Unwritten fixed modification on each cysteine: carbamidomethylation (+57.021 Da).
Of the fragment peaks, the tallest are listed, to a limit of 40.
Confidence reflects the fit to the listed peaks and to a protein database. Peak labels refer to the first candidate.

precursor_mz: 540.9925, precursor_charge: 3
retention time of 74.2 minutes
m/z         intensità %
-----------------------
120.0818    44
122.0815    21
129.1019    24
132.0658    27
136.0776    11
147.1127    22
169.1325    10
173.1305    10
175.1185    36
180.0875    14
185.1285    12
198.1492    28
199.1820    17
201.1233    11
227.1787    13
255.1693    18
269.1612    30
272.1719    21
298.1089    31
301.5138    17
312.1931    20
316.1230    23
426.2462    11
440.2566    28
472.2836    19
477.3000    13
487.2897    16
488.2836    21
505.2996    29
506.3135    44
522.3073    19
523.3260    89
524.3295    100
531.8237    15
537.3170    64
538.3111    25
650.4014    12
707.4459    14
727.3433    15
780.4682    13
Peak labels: y5 at 537.32; imm F at 120.08; y1 at 175.12; y5 2+ at 269.16; b4 at 440.26; y2 at 272.17; b3 at 312.19; b2 at 255.17; a2 at 227.18; y6 at 650.40
Possible peptides:
1. (fo)-LLGQFTLIGIPPAPR (confidence 0.85)
Monoisotopic mass: 1619.9399 Da | Precursor mass error: +9.7 ppm | Share of listed intensity explained: 28% | Bonds covered: 7 of 14 | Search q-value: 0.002 | Source protein: Stress-70 protein, mitochondrial (HSPA9, P38646) | Species: Homo sapiens | Observed mass: 1619.956 Da | Residues the ladder does not order: L1-L2, F5-G9, P11-A13

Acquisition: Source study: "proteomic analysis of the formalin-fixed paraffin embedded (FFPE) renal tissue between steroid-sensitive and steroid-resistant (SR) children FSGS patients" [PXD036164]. The sample is from Homo sapiens. The protease here was trypsin. The peptide ions were fragmented by HCD; the mass spectrometer was Q Exactive HF.